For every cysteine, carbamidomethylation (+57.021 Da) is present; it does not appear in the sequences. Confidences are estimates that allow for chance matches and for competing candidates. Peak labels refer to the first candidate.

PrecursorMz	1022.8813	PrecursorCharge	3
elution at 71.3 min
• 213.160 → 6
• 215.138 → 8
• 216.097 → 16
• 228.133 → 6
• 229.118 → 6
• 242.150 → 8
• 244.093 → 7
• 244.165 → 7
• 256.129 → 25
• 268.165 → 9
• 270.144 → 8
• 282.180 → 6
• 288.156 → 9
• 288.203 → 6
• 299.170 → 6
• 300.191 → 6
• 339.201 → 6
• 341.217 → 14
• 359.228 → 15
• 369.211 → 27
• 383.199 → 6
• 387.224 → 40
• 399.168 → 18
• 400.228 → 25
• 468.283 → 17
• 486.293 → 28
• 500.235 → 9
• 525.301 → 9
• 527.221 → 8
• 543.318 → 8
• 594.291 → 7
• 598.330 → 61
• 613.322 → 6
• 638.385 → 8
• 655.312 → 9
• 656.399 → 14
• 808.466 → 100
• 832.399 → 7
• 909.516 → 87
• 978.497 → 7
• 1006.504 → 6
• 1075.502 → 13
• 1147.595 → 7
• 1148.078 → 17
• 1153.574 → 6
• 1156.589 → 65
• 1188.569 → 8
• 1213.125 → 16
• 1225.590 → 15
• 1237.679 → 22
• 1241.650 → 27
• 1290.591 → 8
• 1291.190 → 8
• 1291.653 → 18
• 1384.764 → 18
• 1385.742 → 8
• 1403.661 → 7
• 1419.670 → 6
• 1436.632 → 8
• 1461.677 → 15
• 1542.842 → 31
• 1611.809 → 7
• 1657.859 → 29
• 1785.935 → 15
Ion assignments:
* 400.228 = y(3)
* 598.330 = y(5)
* 808.466 = y(7)
* 909.516 = y(8)
* 1237.679 = y(11)
* 1384.764 = y(12)
* 1542.842 = y(14)
* 1657.859 = y(15)
* 1785.935 = y(16)
* 1156.589 = y(20)^2
* 1213.125 = y(21)^2
* 1241.650 = y(22)^2
* 1291.190 = y(23)^2
* 387.224 = b(4)
* 486.293 = b(5)
* 383.199 = y(3)-17
* 1006.504 = y(18)-17^2
* 1147.595 = y(20)-18^2
* 1148.078 = y(20)-17^2
* 256.129 = b(3)-18
* 369.211 = b(4)-18
* 468.283 = b(5)-18
* 359.228 = a(4)
* 213.160 = int(LV)
* 215.138 = int(IT)
* 216.097 = int(SQ)
* 242.150 = int(QI)
* 244.093 = int(DQ)
* 268.165 = int(GLP)
* 270.144 = int(SSL-18)
* 282.180 = int(SLV-18)
* 288.156 = int(SSL)
* 300.191 = int(SLV)
* 399.168 = int(PWD)
Leading candidate: VSSLVVGLPWDQKDGTFSQITPLPTPQR (99%)
Precursor error: +1.1 ppm
Share of listed intensity explained: 75%
Bonds covered: 14 of 27
From protein: Succinate-semialdehyde dehydrogenase, mitochondrial (PTTT1_LOCUS54168, A0A8J9SK76)
Protein positions: 374-401
Protein's organism: Phaeodactylum tricornutum
Neutral mass: 3065.622 Da
Order not shown by the fragments: V1-L4, P9-Q12, G15-T16, S18-I20, P22-L23, P24-T25, P26-R28

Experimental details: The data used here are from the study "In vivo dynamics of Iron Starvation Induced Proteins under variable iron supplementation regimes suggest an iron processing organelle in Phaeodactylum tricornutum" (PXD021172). The sample is from Phaeodactylum tricornutum. Conditions of this sample: material: cells. Enzyme: trypsin. Tandem mass spectra were obtained on Q Exactive Plus.